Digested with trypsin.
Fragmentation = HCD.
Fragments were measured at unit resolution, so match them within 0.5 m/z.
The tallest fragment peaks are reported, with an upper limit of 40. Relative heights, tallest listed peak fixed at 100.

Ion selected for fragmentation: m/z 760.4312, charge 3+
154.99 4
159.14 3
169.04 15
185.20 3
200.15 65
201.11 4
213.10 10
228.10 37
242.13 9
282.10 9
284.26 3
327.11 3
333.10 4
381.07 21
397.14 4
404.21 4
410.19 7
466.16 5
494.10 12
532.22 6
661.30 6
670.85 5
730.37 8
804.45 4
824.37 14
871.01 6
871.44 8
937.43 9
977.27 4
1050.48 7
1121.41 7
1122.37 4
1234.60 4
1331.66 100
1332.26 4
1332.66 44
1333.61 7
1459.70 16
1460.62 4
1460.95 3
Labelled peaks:
333.10 y3+
404.21 y4+
532.22 y5+
661.30 y6+
824.37 y7+
937.43 y8+
1050.48 y9+
1121.41 y10+
1234.60 y11+
1331.66 y12+
1459.70 y13+
730.37 y13++
871.44 y16++
977.27 y18++
228.10 b2+
327.11 b3+
213.10 b4++
200.15 a2+
1122.37 y10+ isotope
1460.62 y13+ isotope
Best candidate: (+57.02)-AVVPDPALKPLALLYEQAASR
Est. probability: 75%
Alternatives: anything else (confidence 25%)